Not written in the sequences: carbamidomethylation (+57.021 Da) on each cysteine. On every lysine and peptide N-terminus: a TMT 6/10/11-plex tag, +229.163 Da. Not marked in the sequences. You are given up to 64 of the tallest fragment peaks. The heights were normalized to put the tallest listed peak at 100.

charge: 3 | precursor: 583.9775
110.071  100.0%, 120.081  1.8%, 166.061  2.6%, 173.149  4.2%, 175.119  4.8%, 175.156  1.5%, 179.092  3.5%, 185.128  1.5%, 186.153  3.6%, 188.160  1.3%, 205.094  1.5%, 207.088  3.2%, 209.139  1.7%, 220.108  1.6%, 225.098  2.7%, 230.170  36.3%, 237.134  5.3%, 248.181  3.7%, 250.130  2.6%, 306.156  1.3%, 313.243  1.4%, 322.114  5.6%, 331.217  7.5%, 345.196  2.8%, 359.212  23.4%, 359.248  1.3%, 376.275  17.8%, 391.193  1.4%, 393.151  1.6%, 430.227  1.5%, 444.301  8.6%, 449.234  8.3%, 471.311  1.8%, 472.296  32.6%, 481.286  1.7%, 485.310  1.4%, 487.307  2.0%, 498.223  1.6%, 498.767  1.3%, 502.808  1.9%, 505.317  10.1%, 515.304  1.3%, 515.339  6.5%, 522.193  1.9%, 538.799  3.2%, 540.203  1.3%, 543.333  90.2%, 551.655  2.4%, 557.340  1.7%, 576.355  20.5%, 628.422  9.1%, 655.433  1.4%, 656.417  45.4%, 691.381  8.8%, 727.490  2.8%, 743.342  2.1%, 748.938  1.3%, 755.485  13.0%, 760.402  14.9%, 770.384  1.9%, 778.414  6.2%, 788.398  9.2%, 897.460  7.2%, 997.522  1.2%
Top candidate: EIAIVHS(+79.97)DAEK (prob. 99%)
PTMs: phosphorylation on S7 | Molecular formula: C68[13C]8H127N16[15N]2O26P | Calculated mass: 1748.9116 Da | Precursor error: -0.5 ppm | Bond coverage: 9 of 10 | Taxon: Homo sapiens | Neutral mass: 1748.911 Da
Marked peaks:
110.071  100.0% (H immonium), 120.081  1.8% (none), 166.061  2.6% (none), 173.149  4.2% (none), 175.119  4.8% (none), 175.156  1.5% (none), 179.092  3.5% (none), 185.128  1.5% (int(IA)), 186.153  3.6% (none), 188.160  1.3% (none), 205.094  1.5% (none), 207.088  3.2% (none), 209.139  1.7% (int(VH-CO)), 220.108  1.6% (none), 225.098  2.7% (none), 230.170  36.3% (cleaved tag), 237.134  5.3% (int(VH)), 248.181  3.7% (none), 250.130  2.6% (none), 306.156  1.3% (none), 313.243  1.4% (none), 322.114  5.6% (none), 331.217  7.5% (a1+), 345.196  2.8% (none), 359.212  23.4% (b1+), 359.248  1.3% (y1-NH3+), 376.275  17.8% (y1+), 391.193  1.4% (none), 393.151  1.6% (none), 430.227  1.5% (none), 444.301  8.6% (a2+), 449.234  8.3% (y6-H3PO4++), 471.311  1.8% (none), 472.296  32.6% (b2+), 481.286  1.7% (b7-H3PO4++), 485.310  1.4% (none), 487.307  2.0% (y2-H2O+), 498.223  1.6% (y6++), 498.767  1.3% (y7-H3PO4++), 502.808  1.9% (none), 505.317  10.1% (y2+), 515.304  1.3% (none), 515.339  6.5% (a3+), 522.193  1.9% (none), 538.799  3.2% (b8-H3PO4++), 540.203  1.3% (none), 543.333  90.2% (b3+), 551.655  2.4% (none), 557.340  1.7% (none), 576.355  20.5% (y3+), 628.422  9.1% (a4+), 655.433  1.4% (none), 656.417  45.4% (b4+), 691.381  8.8% (y4+), 727.490  2.8% (a5+), 743.342  2.1% (none), 748.938  1.3% (none), 755.485  13.0% (b5+), 760.402  14.9% (y5-H3PO4+), 770.384  1.9% (none), 778.414  6.2% (none), 788.398  9.2% (none), 897.460  7.2% (y6-H3PO4+), 997.522  1.2% (none)

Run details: Material from Homo sapiens was analysed. Sample conditions: strain: HuCCT1; material: biliary tract cancer cells; extract: IMAC phosphopeptide enrichment. Digestion enzyme: trypsin. Acquisition was done on Q Exactive.